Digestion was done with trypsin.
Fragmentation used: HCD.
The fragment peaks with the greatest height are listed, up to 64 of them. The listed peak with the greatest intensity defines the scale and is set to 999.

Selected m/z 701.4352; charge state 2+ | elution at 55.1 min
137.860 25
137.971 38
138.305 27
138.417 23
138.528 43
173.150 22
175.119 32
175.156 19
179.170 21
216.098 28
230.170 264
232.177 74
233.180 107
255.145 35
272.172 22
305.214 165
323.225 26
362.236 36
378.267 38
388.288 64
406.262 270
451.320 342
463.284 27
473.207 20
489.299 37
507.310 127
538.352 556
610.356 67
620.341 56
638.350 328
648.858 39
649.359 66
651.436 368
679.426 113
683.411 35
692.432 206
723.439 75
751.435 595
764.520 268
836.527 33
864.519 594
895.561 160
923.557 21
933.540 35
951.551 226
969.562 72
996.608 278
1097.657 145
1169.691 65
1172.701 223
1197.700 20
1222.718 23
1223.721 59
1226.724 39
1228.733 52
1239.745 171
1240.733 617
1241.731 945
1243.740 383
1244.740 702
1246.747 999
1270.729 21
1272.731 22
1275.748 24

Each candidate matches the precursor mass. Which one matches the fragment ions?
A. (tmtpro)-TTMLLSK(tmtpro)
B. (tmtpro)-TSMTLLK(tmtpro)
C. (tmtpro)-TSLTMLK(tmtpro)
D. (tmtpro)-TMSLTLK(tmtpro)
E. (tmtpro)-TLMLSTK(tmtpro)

(tmtpro)-TTMLLSK(tmtpro), candidate A. The counts of b and y ions that match are 12 for A, 4 for B, 4 for C, 4 for D and 4 for E.

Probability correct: 0.99
Peaks accounted for: 305.214 [intact tag], 378.267 [a(1)], 406.262 [b(1)], 451.320 [y(1)], 489.299 [b(2)-H2O], 507.310 [b(2)], 538.352 [y(2)], 610.356 [a(3)], 620.341 [b(3)-H2O], 638.350 [b(3)], 651.436 [y(3)], 692.432 [parent-H2O²⁺], 723.439 [a(4)], 751.435 [b(4)], 764.520 [y(4)], 836.527 [a(5)], 864.519 [b(5)], 895.561 [y(5)], 923.557 [a(6)], 933.540 [b(6)-H2O], 951.551 [b(6)], 996.608 [y(6)]